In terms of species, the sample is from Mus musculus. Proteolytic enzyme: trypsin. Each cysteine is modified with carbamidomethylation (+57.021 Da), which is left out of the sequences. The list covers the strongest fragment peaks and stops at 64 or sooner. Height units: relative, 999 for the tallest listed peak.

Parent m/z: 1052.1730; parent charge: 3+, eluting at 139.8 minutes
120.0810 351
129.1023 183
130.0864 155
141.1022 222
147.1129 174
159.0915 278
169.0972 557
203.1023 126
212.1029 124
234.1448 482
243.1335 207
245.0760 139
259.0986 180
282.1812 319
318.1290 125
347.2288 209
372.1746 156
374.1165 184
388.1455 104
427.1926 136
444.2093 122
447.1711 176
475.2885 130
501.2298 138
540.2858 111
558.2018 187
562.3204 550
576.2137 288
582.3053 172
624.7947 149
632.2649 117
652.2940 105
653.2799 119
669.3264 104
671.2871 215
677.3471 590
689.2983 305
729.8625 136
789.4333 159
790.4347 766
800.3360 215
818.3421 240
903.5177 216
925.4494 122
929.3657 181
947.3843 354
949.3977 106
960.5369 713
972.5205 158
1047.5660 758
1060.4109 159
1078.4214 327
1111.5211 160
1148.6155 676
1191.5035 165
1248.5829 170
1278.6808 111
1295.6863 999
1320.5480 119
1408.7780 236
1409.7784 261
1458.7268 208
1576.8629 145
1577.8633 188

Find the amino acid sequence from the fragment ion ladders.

For the precursor at m/z 1052.1730 in charge state 3+, the neutral mass is 3153.497 Da.

Start at 19.018 (water plus a proton) and follow the y series from the C-terminus:
y1 147.1129: +128.0951 = K
y2 234.1448: +87.0319 = S
y3 347.2288: +113.0840 = L/I
y4 475.2885: +128.0597 = Q
y5 562.3204: +87.0319 = S
y6 677.3471: +115.0267 = D
y7 790.4347: +113.0876 = L/I
y8 903.5177: +113.0830 = L/I
y9 960.5369: +57.0192 = G
y10 1047.5660: +87.0291 = S
y11 1148.6155: +101.0495 = T
y12 1295.6863: +147.0708 = F
y13 1408.7780: +113.0917 = L/I
y15 1576.8629: +168.0849 = tentatively A + P, order unknown
MH+ minus the last y ion: 1577.64 = a stretch that the mass alone does not identify

b ions read from the N-terminal end; the starting point is a proton (1.007):
b2 203.1023: +202.0950 = tentatively A + M, or T + T, order unknown
b3 318.1290: +115.0267 = D
b4 447.1711: +129.0421 = E
b5 576.2137: +129.0426 = E
b6 689.2983: +113.0846 = L/I
b7 818.3421: +129.0438 = E
b8 947.3843: +129.0422 = E
b9 1078.4214: +131.0371 = M
b10 1191.5035: +113.0821 = L/I
b11 1320.5480: +129.0445 = E

Joining the ladders at b 1320.5480 and y 1576.8629: 258.10 = a mass that would fit E + E

Partial sequence: <202.0950>DEELEEMLE<258.10><168.0849>LFTSGLLDSQLSK. I and L are not distinguished.

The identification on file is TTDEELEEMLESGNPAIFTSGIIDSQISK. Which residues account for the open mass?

202.0950: TT, 202.095 by calculation
258.10: SGN, 258.096 by calculation
168.0849: PA, 168.090 by calculation
Whole peptide: calculated 3153.491 Da, measured 3153.497.

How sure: near certain
Assigned peaks: 120.08 imm(F); 129.10 y1-H2O; 130.09 y1-NH3; 141.10 PA-CO internal; 147.11 y1; 169.10 PA internal; 203.10 b2; 212.10 NP internal; 234.14 y2; 243.13 EL internal; 245.08 DE internal; 282.18 PAI internal; 318.13 b3; 347.23 y3; 372.17 EEL internal; 374.12 DEE internal; 388.15 ESGN internal; 444.21 IDSQ internal; 447.17 b4; 475.29 y4; 558.20 b5-H2O; 562.32 y5; 576.21 b5; 671.29 b6-H2O; 677.35 y6; 689.30 b6; 790.43 y7; 800.34 b7-H2O; 818.34 b7; 903.52 y8; 929.37 b8-H2O; 947.38 b8; 960.54 y9; 1047.57 y10; 1060.41 b9-H2O; 1078.42 b9; 1148.62 y11; 1191.50 b10; 1295.69 y12; 1320.55 b11; 1408.78 y13; 1409.78 y13 iso1; 1576.86 y15; 1577.86 y15 iso1